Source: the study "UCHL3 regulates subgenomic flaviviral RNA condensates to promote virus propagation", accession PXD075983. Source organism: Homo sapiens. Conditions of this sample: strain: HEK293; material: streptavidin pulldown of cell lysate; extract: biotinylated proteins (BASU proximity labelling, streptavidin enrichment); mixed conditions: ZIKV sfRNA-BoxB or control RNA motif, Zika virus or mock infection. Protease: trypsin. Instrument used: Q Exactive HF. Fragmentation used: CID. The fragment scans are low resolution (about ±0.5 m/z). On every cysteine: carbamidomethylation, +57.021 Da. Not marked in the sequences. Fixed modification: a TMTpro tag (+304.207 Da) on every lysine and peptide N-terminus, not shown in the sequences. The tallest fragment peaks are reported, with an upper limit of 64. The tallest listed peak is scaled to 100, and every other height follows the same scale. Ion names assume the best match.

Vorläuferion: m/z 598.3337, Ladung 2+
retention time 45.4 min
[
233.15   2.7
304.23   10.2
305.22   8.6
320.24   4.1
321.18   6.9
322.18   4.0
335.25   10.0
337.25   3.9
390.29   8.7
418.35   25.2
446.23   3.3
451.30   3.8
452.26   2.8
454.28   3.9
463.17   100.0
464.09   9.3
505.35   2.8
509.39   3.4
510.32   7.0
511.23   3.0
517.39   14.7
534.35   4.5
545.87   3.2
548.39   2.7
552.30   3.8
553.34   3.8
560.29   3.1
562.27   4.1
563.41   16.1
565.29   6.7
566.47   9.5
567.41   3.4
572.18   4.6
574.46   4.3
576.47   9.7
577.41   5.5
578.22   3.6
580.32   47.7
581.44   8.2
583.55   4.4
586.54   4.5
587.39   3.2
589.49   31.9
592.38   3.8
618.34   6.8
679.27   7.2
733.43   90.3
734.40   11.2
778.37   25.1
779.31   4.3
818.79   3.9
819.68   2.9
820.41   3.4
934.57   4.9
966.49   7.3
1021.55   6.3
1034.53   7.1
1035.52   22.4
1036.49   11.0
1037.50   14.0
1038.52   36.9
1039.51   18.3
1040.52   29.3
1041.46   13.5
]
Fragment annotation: 390.29 a1 | 418.35 b1 | 446.23 y4-NH3 | 463.17 y4 | 464.09 y4 M+1 | 517.39 b2 | 560.29 y5-H2O | 589.49 parent-H2O^2 | 618.34 b3 | 679.27 y6 | 733.43 b4 | 734.40 b4 M+1 | 778.37 y7 | 779.31 y7 M+1 | 820.41 b5 | 934.57 b6 | 1021.55 b7
Top hit: IVTDSNSR - 99%
Modified residues: only the fixed ones
Error: -0.0 ppm
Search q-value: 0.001
Protein: Rho GTPase-activating protein 17 (ARHGAP17, Q68EM7)
Species: Homo sapiens
Neutral mass: 1194.653 Da
Residues whose order the peaks leave open: none